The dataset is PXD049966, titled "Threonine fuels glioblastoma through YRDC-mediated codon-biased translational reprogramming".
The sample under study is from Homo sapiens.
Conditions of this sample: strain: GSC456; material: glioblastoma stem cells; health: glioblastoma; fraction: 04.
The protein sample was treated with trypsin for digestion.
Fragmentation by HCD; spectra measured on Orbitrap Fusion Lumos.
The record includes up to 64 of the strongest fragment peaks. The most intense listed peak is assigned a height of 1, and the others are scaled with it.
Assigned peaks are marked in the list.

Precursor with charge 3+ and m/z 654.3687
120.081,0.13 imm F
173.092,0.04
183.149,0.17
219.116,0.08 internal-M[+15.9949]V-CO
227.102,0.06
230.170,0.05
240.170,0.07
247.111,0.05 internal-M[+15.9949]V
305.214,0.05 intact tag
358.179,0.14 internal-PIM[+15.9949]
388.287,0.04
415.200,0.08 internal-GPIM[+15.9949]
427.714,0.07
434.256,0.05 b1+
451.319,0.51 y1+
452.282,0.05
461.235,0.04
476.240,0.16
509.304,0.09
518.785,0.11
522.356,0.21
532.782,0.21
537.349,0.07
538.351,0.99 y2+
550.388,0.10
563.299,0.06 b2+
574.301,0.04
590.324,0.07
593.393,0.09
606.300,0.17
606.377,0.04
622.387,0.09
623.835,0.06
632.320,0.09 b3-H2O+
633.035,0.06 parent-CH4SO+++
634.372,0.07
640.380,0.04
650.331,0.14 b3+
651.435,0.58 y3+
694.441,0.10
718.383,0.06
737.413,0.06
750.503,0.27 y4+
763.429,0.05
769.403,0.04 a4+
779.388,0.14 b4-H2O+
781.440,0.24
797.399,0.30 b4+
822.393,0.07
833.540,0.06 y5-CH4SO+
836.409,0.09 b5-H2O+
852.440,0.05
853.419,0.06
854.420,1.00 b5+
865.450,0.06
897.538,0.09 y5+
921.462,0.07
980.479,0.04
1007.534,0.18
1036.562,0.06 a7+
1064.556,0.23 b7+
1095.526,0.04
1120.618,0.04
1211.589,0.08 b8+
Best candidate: [+304.2071]-EESFGPIM[+15.9949]VISK[+304.2071] [almost certain]
Modifications: a TMTpro tag on the N-terminus, oxidation on M8 and a TMTpro tag on K12
Molecular formula: C76[13C]14H147N15[15N]4O26S
Mass error: +0.3 ppm
Cleavages seen: 10 of 11
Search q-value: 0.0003
Organism: Homo sapiens
Neutral mass: 1960.084 Da